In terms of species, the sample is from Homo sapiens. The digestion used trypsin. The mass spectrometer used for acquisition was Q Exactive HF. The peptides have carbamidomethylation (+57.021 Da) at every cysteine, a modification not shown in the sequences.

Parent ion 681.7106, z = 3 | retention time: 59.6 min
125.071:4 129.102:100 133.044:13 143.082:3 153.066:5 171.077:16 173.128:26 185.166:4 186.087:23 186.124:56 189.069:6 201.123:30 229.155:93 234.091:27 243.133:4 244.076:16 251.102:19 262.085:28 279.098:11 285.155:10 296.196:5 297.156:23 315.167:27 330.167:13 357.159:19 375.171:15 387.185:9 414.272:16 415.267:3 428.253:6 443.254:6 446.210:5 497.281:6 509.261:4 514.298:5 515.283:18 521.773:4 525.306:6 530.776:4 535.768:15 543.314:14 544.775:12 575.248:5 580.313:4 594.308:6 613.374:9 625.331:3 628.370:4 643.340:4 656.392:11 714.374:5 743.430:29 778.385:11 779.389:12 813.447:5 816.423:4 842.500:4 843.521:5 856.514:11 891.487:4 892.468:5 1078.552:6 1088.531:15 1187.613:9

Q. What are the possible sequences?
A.
* CTLAEKLGGSAVISLEGKPL [secure, 99%]

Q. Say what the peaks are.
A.
229.155 y2 +PL
414.272 y4 +GK
543.314 y5 +E
656.392 y6 +L
743.430 y7 +S
856.514 y8 +I
628.370 y19+++
262.085 b2 +CT
375.171 b3 +L
446.210 b4 +A
575.248 b5 +E
816.423 b7 +KL
509.261 b10++ +GGS
1088.531 b11 +A
544.775 b11++
1187.613 b12 +V
594.308 b12++
525.306 y5-H2O
244.076 b2-H2O
357.159 b3-H2O
535.768 b11-H2O++
133.044 a1
234.091 a2
173.128 IS-CO internal
186.124 GK internal
201.123 IS internal
243.133 LE internal
297.156 EGK-H2O internal
315.167 EGK internal
330.167 SLE internal
387.185 SLEG internal
428.253 EKLG internal